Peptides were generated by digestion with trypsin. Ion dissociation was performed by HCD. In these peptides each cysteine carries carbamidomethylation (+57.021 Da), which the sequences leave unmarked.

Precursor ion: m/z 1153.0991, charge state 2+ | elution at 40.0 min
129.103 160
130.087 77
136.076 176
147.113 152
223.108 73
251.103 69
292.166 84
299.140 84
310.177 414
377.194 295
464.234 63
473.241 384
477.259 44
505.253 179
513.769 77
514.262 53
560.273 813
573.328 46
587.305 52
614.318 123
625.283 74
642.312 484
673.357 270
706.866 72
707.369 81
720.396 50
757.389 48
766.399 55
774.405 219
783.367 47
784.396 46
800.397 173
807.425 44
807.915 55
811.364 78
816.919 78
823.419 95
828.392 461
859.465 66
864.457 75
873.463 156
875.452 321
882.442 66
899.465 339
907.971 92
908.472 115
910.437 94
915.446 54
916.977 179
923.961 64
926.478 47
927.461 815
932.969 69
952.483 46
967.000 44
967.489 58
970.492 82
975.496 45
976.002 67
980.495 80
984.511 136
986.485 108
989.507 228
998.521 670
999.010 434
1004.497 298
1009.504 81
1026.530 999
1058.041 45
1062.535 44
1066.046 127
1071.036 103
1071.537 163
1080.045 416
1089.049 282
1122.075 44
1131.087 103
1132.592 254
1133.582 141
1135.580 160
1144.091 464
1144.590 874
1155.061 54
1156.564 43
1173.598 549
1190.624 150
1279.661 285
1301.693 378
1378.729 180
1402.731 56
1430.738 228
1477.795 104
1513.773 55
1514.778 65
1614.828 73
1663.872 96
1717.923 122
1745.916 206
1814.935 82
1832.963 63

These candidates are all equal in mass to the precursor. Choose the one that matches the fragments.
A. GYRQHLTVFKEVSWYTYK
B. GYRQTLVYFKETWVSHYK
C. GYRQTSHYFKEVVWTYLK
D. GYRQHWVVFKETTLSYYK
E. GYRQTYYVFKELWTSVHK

Option: D; peptide: GYRQHWVVFKETTLSYYK. Tally of matched b and y ions: 8 for A, 6 for B, 4 for C, 30 for D and 5 for E.

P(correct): 99%
Interpreted peaks:
y1-H2O 129.103
y1-NH3 130.087
immonium Y 136.076
y1 147.113
int SY-CO 223.108
int SY 251.103
y2-H2O 292.166
y2 310.177
b3 377.194
y3 473.241
a4 477.259
b4 505.253
y4 560.273
b9^2+ 587.305
a5 614.318
b5-NH3 625.283
b5 642.312
y5 673.357
b11-H2O^2+ 706.866
b11-H2O^2+ iso1 707.369
b12^2+ 766.399
y6 774.405
a6 800.397
b13-H2O^2+ 807.915
b6-NH3 811.364
b13^2+ 816.919
b6 828.392
b14-H2O^2+ 864.457
b14^2+ 873.463
y7 875.452
a7 899.465
b15-H2O^2+ 907.971
b15-NH3^2+ 908.472
b7-NH3 910.437
b15^2+ 916.977
b7 927.461
y8-H2O 986.485
b16-H2O^2+ 989.507
y8 1004.497
b8-NH3 1009.504
b8 1026.530
b17-H2O^2+ 1071.036
b17-NH3^2+ 1071.537
b17^2+ 1080.045
y9 1132.592
prec-H2O^2+ 1144.091
prec-NH3^2+ 1144.590
b9-NH3 1156.564
b9 1173.598
y10 1279.661
b10 1301.693
y11 1378.729
b11 1430.738
y12 1477.795
b12-H2O 1513.773
b12-H2O iso1 1514.778
b13-H2O 1614.828
y13 1663.872
a14 1717.923
b14 1745.916
b15-H2O 1814.935
b15 1832.963